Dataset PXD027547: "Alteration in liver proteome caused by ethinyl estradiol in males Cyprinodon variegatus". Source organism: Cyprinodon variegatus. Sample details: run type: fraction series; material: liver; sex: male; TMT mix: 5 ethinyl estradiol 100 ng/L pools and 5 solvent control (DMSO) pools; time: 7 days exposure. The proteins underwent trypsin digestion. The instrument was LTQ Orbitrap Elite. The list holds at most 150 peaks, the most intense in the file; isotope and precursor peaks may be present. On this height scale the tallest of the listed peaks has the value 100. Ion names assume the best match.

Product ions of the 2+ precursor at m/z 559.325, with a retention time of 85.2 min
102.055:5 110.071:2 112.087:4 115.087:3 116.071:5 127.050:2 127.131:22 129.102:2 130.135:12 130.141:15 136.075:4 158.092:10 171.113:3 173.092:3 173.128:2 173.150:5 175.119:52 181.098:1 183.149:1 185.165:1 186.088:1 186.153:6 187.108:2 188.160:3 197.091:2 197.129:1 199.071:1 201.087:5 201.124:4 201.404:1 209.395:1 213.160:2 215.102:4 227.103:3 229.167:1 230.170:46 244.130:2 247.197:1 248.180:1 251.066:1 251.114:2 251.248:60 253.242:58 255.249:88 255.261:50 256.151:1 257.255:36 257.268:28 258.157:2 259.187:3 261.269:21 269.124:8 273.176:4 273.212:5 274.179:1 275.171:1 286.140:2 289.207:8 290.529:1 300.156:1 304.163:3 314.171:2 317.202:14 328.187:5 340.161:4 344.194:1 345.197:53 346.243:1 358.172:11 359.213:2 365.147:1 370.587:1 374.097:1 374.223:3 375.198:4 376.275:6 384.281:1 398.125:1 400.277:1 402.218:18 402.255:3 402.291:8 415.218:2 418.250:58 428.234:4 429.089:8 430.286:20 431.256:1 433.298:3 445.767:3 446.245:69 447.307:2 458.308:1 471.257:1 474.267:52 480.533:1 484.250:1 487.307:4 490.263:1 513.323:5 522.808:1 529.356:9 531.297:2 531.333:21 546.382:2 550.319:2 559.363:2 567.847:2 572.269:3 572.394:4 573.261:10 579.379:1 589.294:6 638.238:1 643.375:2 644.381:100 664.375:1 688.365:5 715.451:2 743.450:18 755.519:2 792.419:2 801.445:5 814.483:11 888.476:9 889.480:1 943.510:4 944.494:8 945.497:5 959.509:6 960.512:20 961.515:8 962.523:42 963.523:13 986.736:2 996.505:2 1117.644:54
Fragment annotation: 175.119 y_1, 304.163 y_2, 375.198 y_3, 474.267 y_4, 589.294 y_5, 688.365 y_6, 801.445 y_7, 317.202 b_1, 430.286 b_2, 529.356 b_3, 644.381 b_4, 743.450 b_5, 814.483 b_6, 158.092 y_1-NH3, 358.172 y_3-NH3, 572.269 y_5-NH3, 289.207 a_1, 402.291 a_2, 715.451 a_5, 550.319 parent-H2O^2, 1117.644 parent, 286.140 internal-DVA, 300.156 internal-VAE, 314.171 internal-VDV, 328.187 internal-LVD, 102.055 imm. E, 112.087 imm. R-NH3, 230.170 intact tag, 127.131 reporter ion, 130.135 reporter ion, 130.141 reporter ion
Sequences that fit:
- (tmt)-SLVDVAER (prob. 0.99)
Modified residues: a TMT 6/10/11-plex tag on the N-terminus
Calculated mass: 1116.6342 Da
Share of listed intensity explained: 37%
Backbone bonds with an ion: 7 of 7
From protein: Presequence protease, mitochondrial (A0A3Q2GDE1)
Residues the ladder does not order: none